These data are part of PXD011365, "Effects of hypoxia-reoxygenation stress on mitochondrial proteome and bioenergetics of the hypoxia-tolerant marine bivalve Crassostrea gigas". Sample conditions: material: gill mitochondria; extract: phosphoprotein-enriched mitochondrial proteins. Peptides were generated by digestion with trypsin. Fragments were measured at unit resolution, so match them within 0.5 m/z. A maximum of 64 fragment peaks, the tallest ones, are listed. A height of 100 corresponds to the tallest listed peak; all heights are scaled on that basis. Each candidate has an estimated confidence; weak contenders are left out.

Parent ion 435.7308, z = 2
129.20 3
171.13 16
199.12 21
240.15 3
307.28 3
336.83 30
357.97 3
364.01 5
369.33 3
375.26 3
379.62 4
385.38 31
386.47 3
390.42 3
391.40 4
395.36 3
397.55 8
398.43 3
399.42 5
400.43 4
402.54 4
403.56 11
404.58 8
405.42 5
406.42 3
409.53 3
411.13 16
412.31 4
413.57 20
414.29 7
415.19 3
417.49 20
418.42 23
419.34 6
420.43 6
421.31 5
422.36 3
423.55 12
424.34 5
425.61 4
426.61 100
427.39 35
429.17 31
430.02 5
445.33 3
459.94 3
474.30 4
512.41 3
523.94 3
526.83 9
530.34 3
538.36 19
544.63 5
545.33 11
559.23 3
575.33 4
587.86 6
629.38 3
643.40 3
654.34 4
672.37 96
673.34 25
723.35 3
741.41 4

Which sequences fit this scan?
TPPTPTEK (0.90)

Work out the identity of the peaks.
[(129.20, "y1-H2O"), (171.13, "a2"), (199.12, "b2"), (336.83, "y6++"), (385.38, "y7++"), (426.61, "precursor-H2O++"), (474.30, "y4"), (575.33, "y5"), (654.34, "y6-H2O"), (672.37, "y6"), (673.34, "y6 iso1")]